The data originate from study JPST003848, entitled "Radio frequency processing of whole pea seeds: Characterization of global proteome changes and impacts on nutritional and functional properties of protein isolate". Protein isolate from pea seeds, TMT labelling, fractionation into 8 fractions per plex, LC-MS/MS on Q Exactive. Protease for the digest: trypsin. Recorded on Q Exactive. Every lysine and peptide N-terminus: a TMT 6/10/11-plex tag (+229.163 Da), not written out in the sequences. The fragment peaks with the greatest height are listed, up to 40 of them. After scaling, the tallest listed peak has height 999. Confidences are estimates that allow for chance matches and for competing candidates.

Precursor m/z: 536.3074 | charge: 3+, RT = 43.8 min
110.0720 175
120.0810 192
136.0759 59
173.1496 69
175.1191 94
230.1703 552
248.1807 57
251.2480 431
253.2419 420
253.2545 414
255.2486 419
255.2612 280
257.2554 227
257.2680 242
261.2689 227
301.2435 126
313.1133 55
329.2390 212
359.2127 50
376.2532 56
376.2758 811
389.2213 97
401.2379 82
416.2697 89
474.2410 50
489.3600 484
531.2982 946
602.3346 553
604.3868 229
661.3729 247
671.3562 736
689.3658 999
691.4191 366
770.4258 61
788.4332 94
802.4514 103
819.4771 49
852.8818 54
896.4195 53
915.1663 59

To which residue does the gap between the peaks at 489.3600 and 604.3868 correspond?
The spacing of 115.0268 matches aspartate (D), whose residue mass is 115.0269.

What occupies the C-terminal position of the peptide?
Lysine, symbol K.

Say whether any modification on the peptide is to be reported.
Modifications to report: none.

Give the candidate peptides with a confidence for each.
VSDASVQSDLK - 0.99

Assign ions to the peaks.
376.2758 = y1 | 489.3600 = y2 | 604.3868 = y3 | 691.4191 = y4 | 819.4771 = y5 | 329.2390 = b1 | 416.2697 = b2 | 531.2982 = b3 | 602.3346 = b4 | 689.3658 = b5 | 788.4332 = b6 | 802.4514 = y5-NH3 | 401.2379 = y5-H2O 2+ | 671.3562 = b5-H2O | 770.4258 = b6-H2O | 301.2435 = a1 | 661.3729 = a5 | 230.1703 = cleaved tag

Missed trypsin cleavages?
Zero.

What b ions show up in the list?
b1, b2, b3, b4, b5 and b6.

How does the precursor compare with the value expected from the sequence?
The calculated m/z is 536.3066, so the error is +1.5 ppm.